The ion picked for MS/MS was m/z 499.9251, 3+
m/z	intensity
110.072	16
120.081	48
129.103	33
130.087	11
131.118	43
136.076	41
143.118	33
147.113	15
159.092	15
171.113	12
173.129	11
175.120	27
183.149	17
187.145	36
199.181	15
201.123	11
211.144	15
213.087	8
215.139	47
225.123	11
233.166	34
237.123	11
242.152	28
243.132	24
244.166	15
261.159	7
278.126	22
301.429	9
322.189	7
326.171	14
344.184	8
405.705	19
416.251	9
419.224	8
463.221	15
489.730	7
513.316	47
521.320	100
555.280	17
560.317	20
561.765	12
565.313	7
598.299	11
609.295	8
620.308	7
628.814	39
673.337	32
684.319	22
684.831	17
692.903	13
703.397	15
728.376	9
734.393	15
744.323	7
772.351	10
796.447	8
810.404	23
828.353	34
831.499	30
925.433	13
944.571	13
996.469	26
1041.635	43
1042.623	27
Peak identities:
  175.120 y1
  513.316 y4
  673.337 y5
  810.404 y6
  405.705 y6 2+
  925.433 y7
  463.221 y7 2+
  996.469 y8
  555.280 y9 2+
  628.814 y10 2+
  242.152 b2
  489.730 y8-H2O 2+
  620.308 y10-NH3 2+
  225.123 b2-NH3
  110.072 imm H
  120.081 imm F
Best candidate: LQFIADHC[+57.0215]PQLR
Estimated confidence: firm
Chemical formula: C66H104N20O18S
Theoretical neutral mass: 1496.7558 Da
Mass error: -1.6 ppm
Matched intensity: 28%
Bonds covered: 8 of 11
Organism: Danio rerio
Precursor neutral mass: 1496.753 Da
Order not fixed by the main ion series: L1-Q2, P9-L11

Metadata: Origin (species): Danio rerio. Recorded for this sample: material: gastrointestinal tract. The sample was digested using trypsin. Acquired on Q Exactive HF with HCD.